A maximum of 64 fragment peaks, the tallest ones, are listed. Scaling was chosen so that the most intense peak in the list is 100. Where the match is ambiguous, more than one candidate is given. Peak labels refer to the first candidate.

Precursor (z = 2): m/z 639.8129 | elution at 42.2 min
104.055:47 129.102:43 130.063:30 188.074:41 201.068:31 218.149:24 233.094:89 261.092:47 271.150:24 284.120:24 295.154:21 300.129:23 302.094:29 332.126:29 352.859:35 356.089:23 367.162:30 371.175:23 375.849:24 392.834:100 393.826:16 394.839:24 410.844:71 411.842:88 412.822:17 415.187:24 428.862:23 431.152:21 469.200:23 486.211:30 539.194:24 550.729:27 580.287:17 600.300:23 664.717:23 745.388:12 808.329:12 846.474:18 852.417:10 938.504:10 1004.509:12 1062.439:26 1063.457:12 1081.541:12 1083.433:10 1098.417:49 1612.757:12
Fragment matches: 218.149: y2, 846.474: y8, 261.092: b2, 332.126: b3, 129.102: y1-18, 233.094: a2, 104.055: immonium M
Sequence: MEATTIDDAIAK
Est. probability: 0.90
Modified residues: none
Elemental formula: C53H91N13O21S
Share of listed intensity explained: 21%
Protein: AMP nucleosidase (amn, Q8NU52)
Species: Corynebacterium glutamicum
Observed mass: 1277.611 Da

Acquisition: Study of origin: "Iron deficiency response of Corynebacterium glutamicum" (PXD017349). This one is from Corynebacterium glutamicum ATCC 13032. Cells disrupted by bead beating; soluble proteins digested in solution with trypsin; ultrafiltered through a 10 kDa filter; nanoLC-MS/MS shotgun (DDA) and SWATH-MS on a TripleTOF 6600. The sample: strain: ATCC 13032; genotype: wild type; material: cells; medium: glucose minimal medium; time: late exponential phase; treatment: regular iron; dose: 36 µM iron. Cleavage enzyme: trypsin. Instrument for these spectra: TripleTOF 6600.